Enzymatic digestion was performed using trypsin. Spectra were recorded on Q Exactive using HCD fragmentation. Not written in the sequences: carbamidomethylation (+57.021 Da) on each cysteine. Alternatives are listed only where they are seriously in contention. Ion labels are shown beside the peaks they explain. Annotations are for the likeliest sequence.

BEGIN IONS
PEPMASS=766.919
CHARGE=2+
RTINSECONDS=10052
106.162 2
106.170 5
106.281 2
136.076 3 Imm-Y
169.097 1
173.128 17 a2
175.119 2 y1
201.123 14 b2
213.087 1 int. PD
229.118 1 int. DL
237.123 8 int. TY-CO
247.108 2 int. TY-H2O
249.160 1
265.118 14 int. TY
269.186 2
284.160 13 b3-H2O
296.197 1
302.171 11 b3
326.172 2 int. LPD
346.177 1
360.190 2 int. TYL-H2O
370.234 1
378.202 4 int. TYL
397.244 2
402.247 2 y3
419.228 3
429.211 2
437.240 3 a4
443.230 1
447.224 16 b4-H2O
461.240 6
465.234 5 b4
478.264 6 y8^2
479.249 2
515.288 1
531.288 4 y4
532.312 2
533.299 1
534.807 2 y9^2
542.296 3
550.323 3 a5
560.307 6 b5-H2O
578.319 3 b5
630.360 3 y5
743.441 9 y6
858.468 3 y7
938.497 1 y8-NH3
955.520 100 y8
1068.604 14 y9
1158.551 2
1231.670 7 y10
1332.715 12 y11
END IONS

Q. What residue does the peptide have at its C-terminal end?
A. It is arginine (R).

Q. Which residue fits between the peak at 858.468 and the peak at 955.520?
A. Gap of 97.052 observed, consistent with residue mass 97.053 for proline (P).

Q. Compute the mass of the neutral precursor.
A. Neutral mass = 2 × (m/z − 1.00728) = 1531.823 Da.

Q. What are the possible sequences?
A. {"TVTYLPDLVEVQR": "near certain"}

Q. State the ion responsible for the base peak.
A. m/z 955.520 corresponds to y8, i.e. the last 8 residues (PDLVEVQR), charge 1+.

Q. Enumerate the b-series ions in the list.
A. b2, b3, b4 and b5.